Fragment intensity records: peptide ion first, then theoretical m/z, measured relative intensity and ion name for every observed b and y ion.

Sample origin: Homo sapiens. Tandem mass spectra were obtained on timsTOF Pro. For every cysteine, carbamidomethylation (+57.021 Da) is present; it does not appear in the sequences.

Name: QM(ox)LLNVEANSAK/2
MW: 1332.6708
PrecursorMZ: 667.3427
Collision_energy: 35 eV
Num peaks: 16
276.101 56 b2
305.182 36 y3
389.185 34 b3
419.225 65 y4
490.262 47 y5
502.269 30 b4
616.312 5 b5
619.305 100 y6
715.381 17 b6
718.373 28 y7
832.416 66 y8
844.423 25 b7
915.460 38 b8
945.500 46 y9
1058.584 16 y10
1205.620 11 y11

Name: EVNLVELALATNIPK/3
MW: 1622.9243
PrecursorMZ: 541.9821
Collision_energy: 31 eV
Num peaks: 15
244.166 40 y2
343.161 77 b3
357.250 41 y3
456.245 76 b4
555.314 85 b5
572.340 85 y5
641.392 8 y12++
643.377 62 y6
684.356 100 b6
756.461 75 y7
797.440 37 b7
827.499 53 y8
868.477 35 b8
981.562 39 b9
1052.599 35 b10

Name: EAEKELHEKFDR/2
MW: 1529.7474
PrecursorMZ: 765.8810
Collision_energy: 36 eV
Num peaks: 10
437.214 100 y3
458.225 34 b4
565.309 84 y4
587.267 34 b5
694.352 85 y5
700.351 14 b6
831.411 29 y6
837.410 88 b7
944.495 53 y7
1073.537 52 y8

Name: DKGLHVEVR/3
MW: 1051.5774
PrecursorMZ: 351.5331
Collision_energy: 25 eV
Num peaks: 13
244.129 33 b2
274.187 89 y2
301.151 19 b3
320.182 82 y5++
390.206 62 b7++
403.230 100 y3
405.235 36 y7++
414.235 38 b4
502.298 96 y4
551.294 28 b5
639.357 50 y5
752.441 7 y6
809.463 25 y7

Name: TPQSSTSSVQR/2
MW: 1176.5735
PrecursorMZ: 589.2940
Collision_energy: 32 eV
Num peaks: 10
303.178 33 y2
327.166 76 b3
402.246 69 y3
414.198 12 b4
489.278 46 y4
576.310 15 y5
677.358 48 y6
764.390 100 y7
851.422 66 y8
979.480 49 y9

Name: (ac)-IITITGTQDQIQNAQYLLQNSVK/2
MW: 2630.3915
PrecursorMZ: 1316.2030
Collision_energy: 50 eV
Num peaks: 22
246.181 38 y2
333.213 45 y3
370.234 24 b3
447.256 36 y4
483.318 30 b4
575.315 75 y5
584.365 43 b5
641.387 38 b6
688.399 100 y6
742.435 36 b7
801.483 41 y7
870.493 40 b8
964.546 7 y8
985.520 16 b9
1092.605 15 y9
1113.579 28 b10
1163.642 16 y10
1226.663 27 b11
1277.685 23 y11
1354.721 8 b12
1405.743 34 y12
1667.860 9 b15

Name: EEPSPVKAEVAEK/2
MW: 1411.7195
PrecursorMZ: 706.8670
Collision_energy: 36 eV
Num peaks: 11
276.155 77 y2
347.193 100 y3
446.261 53 y4
575.304 42 y5
646.341 59 y6
774.436 77 y7
873.504 37 y8
967.473 74 b9
970.557 15 y9
1057.589 44 y10
1154.642 58 y11

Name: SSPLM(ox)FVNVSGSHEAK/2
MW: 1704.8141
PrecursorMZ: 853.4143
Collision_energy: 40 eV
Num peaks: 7
532.244 42 b5
628.305 67 y6
778.380 68 b7
814.405 100 y8
928.448 42 y9
1027.517 91 y10
1174.585 74 y11

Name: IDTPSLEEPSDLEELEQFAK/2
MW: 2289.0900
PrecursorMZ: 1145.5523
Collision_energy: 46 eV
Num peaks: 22
218.150 49 y2
330.166 47 b3
365.218 47 y3
427.219 54 b4
493.277 60 y4
514.251 56 b5
622.320 40 y5
627.335 100 b6
735.404 36 y6
756.377 57 b7
864.446 34 y7
885.420 46 b8
982.473 72 b9
993.489 28 y8
1069.505 12 b10
1106.573 32 y9
1184.532 30 b11
1221.600 33 y10
1297.616 42 b12
1405.685 41 y12
1426.658 27 b13
1534.727 16 y13

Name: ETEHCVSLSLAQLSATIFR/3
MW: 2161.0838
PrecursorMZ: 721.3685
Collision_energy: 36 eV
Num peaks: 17
347.698 71 y6++
435.271 72 y3
497.199 43 b4
536.319 58 y4
607.356 40 y5
614.287 64 b11++
657.230 40 b5
694.388 100 y6
734.859 26 b13++
756.298 24 b6
807.472 50 y7
843.330 60 b7
935.531 28 y8
956.414 19 b8
1006.568 24 y9
1043.446 52 b9
1156.530 33 b10

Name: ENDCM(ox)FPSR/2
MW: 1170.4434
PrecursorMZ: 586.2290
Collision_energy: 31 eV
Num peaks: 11
262.151 15 y2
359.120 16 b3
359.204 59 y3
506.272 100 y4
519.150 6 b4
653.308 20 y5
666.186 8 b5
813.338 16 y6
910.307 13 b7
928.365 5 y7
1042.408 10 y8

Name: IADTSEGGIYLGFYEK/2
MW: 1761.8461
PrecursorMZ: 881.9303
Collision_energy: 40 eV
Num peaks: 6
586.287 60 y4
643.309 70 y5
756.393 58 y6
844.405 84 b9
919.456 100 y7
1362.658 36 y12